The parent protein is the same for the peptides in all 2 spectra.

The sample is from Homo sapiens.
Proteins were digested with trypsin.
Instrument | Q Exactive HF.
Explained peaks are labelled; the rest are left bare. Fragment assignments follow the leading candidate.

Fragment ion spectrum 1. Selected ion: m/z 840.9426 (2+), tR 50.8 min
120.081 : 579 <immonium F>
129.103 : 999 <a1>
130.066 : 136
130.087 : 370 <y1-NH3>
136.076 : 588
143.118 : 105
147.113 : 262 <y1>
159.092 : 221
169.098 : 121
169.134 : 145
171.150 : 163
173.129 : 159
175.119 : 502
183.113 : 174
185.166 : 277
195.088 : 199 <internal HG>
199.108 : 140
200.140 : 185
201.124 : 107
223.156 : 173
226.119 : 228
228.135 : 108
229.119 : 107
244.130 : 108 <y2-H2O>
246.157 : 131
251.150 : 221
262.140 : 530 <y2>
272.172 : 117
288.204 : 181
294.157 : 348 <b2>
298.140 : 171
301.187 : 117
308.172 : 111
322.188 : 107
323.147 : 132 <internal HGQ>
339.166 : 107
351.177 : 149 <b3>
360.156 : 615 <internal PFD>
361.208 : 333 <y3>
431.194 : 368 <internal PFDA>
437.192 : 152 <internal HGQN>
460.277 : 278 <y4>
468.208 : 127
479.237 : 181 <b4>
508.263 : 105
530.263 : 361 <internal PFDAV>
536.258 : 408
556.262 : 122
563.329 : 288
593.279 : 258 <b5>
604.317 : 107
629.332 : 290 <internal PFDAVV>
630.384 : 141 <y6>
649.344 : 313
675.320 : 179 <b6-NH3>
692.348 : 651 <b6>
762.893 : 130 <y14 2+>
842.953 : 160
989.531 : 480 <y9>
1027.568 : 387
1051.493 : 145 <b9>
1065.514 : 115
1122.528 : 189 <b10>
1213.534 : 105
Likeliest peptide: [+43.0058]-IHGQNVPFDAVVVDK
How sure: highly likely

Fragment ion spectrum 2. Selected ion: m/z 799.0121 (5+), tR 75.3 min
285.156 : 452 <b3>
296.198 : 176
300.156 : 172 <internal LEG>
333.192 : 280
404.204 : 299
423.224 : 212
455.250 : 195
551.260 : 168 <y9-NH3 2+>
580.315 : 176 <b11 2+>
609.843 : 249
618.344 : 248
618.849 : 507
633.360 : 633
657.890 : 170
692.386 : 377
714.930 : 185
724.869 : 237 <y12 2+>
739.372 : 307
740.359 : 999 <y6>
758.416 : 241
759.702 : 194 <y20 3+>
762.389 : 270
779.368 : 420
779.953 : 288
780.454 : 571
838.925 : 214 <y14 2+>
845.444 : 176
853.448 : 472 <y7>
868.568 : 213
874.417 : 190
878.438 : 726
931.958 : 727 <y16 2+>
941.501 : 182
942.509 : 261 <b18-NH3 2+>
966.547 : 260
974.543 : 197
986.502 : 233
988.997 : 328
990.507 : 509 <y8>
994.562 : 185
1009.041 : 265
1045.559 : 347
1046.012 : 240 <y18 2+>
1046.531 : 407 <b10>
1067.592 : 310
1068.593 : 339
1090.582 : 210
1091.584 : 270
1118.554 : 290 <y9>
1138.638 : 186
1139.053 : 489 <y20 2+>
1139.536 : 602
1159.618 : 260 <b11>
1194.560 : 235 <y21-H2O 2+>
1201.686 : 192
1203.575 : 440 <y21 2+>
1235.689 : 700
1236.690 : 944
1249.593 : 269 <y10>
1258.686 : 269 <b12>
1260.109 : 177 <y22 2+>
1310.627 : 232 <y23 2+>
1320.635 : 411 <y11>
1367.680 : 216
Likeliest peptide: GVQIQAHPSQLVLTLEGEDLGELDKAMQHISYLN[+0.9840]SR
How sure: highly likely

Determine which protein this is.
Calsyntenin-1 (CLSTN1, O94985).

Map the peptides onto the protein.
IHGQNVPFDAVVVDK (89-103), GVQIQAHPSQLVLTLEGEDLGELDKAMQHISYLNSR (576-611).

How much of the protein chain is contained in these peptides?
In residues: 51 of 981, or 5%.